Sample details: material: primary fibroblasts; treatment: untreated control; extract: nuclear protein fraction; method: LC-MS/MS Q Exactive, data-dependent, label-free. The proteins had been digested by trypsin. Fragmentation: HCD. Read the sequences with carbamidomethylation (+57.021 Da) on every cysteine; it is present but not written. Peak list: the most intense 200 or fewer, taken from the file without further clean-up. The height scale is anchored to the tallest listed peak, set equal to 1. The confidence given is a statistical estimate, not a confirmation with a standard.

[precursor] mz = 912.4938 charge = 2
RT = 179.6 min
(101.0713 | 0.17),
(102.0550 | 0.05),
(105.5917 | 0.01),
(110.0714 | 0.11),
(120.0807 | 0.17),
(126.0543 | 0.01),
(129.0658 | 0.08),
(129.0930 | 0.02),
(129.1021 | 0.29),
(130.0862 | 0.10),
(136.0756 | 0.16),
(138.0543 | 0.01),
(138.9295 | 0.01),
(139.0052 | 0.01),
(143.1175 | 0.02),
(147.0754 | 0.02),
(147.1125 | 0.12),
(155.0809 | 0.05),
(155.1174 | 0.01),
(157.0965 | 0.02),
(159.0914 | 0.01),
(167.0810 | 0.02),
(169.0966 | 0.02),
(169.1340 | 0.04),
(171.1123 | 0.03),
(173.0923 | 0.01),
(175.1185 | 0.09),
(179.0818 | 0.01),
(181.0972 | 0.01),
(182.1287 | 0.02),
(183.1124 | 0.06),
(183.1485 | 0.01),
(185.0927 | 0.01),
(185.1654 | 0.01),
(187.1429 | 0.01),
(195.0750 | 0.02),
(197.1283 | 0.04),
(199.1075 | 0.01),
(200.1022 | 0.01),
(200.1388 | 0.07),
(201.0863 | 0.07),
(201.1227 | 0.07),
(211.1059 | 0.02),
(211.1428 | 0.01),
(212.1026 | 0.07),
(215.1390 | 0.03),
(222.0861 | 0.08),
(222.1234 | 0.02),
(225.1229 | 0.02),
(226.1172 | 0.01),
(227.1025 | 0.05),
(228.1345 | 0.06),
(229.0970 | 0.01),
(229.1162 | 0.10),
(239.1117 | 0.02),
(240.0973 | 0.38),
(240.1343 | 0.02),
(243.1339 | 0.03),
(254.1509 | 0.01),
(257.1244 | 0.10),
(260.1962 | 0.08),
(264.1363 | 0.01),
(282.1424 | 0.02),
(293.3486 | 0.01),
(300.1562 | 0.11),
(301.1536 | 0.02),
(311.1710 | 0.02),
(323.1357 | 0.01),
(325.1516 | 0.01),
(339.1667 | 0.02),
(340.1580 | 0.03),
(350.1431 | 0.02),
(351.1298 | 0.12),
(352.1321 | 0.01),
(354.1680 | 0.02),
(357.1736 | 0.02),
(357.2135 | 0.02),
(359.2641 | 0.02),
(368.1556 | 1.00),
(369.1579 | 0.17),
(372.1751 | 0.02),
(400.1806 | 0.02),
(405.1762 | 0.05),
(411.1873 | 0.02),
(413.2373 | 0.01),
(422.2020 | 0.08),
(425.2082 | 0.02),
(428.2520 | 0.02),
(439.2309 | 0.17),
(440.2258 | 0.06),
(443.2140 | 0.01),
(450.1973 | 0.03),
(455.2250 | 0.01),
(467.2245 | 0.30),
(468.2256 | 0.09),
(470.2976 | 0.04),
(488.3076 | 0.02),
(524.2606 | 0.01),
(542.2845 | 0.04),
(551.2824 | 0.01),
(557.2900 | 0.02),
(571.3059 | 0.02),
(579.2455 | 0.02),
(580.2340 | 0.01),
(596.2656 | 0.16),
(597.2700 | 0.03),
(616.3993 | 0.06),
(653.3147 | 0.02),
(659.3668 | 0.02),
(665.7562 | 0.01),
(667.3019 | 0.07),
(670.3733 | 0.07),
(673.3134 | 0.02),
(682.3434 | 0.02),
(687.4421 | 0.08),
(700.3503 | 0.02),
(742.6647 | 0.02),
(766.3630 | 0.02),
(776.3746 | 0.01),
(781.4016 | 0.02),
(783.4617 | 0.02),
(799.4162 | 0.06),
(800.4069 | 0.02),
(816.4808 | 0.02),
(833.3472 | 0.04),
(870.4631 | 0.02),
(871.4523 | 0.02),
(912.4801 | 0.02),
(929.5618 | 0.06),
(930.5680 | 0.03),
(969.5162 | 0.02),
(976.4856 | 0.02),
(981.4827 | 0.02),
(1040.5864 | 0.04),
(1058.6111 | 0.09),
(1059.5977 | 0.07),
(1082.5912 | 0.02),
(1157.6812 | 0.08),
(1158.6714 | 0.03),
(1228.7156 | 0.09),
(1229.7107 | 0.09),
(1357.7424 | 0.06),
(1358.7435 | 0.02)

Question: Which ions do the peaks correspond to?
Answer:
- y1 +K, 147.1125
- y2 +L, 260.1962
- y3 +V, 359.2641
- y4 +E, 488.3076
- y5 +K, 616.3993
- y6 +A, 687.4421
- y7 +E, 816.4808
- y8 +L, 929.5618
- y9 +E, 1058.6111
- y10 +V, 1157.6812
- y11 +A, 1228.7156
- y12 +E, 1357.7424
- b2 +[Gln->pyro-Glu]-QQ, 240.0973
- b3 +Q, 368.1556
- b4 +V, 467.2245
- b5 +E, 596.2656
- b6 +A, 667.3019
- b7 +V, 766.3630
- y1-H2O, 129.1021
- y1-NH3, 130.0862
- y4-H2O, 470.2976
- y9-H2O, 1040.5864
- y12-H2O^2+, 670.3733
- b2-H2O, 222.0861
- b3-H2O, 350.1431
- b3-NH3, 351.1298
- b4-NH3, 450.1973
- b5-NH3, 579.2455
- a2, 212.1026
- a3, 340.1580
- a4, 439.2309
- int(AV-CO), 143.1175
- int(AV), 171.1123
- int(EA-CO), 173.0923
- int(AK), 200.1388
- int(EA), 201.0863
- int(VE-CO), 201.1227
- int(VE-H2O), 211.1059
- int(EL-CO), 215.1390
- int(EL-H2O), 225.1229
- int(QV), 228.1345
- int(VE), 229.1162
- int(EL), 243.1339
- int(QQ), 257.1244
- int(VEA-H2O), 282.1424
- int(VEA), 300.1562
- int(QVE-H2O), 339.1667
- int(ELE-H2O), 354.1680
- int(QVE), 357.1736
- int(KEV), 357.2135
- int(ELE), 372.1751
- int(AVEL), 413.2373
- int(AKEV), 428.2520
- int(ELEA), 443.2140
- Q immonium, 101.0713
- E immonium, 102.0550
- b3-NH3 isotope, 352.1321
- b3 isotope, 369.1579
- b4 isotope, 468.2256
- b5 isotope, 597.2700
- y8 isotope, 930.5680
- y11 isotope, 1229.7107
- y12 isotope, 1358.7435

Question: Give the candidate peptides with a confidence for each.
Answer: [Gln->pyro-Glu]-QQQVEAVELEAKEVLK
Conf.: confident
Alternative assignments: none in contention

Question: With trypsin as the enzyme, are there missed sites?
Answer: 1 (after K12).

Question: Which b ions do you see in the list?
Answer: b2, b3, b4, b5, b6 and b7.

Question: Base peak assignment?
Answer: m/z: 368.1556 | Ion: b3 | Description: the first 3 residues (QQQ), charge 1+